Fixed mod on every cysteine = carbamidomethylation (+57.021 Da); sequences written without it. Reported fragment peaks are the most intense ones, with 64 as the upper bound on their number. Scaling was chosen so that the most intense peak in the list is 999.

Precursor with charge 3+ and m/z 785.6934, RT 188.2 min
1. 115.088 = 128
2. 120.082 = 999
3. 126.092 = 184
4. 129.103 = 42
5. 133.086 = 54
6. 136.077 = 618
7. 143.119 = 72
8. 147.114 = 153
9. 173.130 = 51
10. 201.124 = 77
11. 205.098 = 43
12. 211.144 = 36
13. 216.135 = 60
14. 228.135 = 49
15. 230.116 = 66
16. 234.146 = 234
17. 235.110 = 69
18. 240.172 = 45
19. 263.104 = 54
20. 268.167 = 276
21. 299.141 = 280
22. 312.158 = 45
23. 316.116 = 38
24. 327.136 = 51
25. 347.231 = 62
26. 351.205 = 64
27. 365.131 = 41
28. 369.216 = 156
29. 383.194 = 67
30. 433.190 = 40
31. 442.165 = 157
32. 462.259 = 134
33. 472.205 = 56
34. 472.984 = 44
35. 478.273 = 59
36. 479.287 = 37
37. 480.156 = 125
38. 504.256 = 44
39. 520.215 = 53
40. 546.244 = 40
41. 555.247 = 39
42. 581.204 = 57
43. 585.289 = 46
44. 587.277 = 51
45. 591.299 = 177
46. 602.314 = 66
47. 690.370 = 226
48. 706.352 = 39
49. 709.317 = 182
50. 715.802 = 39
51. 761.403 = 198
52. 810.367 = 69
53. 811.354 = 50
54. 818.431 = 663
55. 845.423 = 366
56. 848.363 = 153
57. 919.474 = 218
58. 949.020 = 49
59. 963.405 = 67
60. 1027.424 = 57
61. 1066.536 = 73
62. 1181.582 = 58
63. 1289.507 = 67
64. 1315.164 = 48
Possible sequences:
- [+42.0106]-YYDPKTCGFDFTGAVEDISK | 0.80
- YYDPK[+42.0106]TCGFDFTGAVEDISK | 0.20
The peaks do not settle the modification site.
Source protein: Aspartate aminotransferase, mitochondrial (GOT2, P00505); Position in protein: 181-200; Taxon: Homo sapiens
Labelled peaks (best match): y1 = 147.114 | y2 = 234.146 | y3 = 347.231 | y4 = 462.259 | y5 = 591.299 | y6 = 690.370 | y7 = 761.403 | y8 = 818.431 | y9 = 919.474 | y10 = 1066.536 | y11 = 1181.582 | b5 = 709.317 | b6 = 810.367 | b8 = 1027.424 | b10 = 1289.507 | y1-H2O = 129.103 | y2-H2O = 216.135 | internal IS-CO = 173.130 | internal IS = 201.124 | internal GF = 205.098 | internal GAV = 228.135 | internal TGA = 230.116 | internal FD-CO = 235.110 | internal FD = 263.104 | internal CGF = 365.131 | internal CGFD = 480.156 | F immonium = 120.082 | Y immonium = 136.077

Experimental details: The sample is from Homo sapiens. Recorded for this sample: method: Q Exactive, LC-MS/MS. Protease: trypsin. MS2 fragmentation method: HCD.